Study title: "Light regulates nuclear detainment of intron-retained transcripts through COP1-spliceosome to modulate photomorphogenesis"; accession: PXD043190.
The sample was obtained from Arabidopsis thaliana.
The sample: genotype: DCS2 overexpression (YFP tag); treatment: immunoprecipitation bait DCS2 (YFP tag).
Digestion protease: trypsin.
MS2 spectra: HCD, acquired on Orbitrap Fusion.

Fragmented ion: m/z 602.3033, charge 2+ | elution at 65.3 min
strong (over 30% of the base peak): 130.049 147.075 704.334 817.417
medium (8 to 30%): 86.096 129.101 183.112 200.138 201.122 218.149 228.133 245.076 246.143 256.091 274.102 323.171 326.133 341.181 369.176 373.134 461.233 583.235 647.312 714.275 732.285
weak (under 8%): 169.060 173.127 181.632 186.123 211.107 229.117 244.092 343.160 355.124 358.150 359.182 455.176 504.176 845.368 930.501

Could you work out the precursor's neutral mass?
1202.592 Da = 2 × (m/z − 1.00728).

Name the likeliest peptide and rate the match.
EGSLLGWNEAK
How sure: 99%
Next best: none found

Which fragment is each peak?
86.096 immonium L/I, 129.101 y1-H2O, 169.060 b2-H2O, 200.138 y2-H2O, 201.122 y2-NH3, 218.149 y2, 244.092 internal-NE, 256.091 b3-H2O, 274.102 b3, 358.150 internal-GWN, 369.176 b4-H2O, 461.233 y4, 647.312 y5, 704.334 y6, 817.417 y7, 930.501 y8

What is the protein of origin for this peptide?
Protein PAM68, chloroplastic (PAM68, O49668), residues 187 to 197; number of other genes with the same peptide: 2.

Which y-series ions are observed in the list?
y2, y4, y5, y6, y7 and y8.

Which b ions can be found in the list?
b3.

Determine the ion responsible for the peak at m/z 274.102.
m/z 274.102 is due to b3, that is, the first 3 residues (EGS), charge 1+.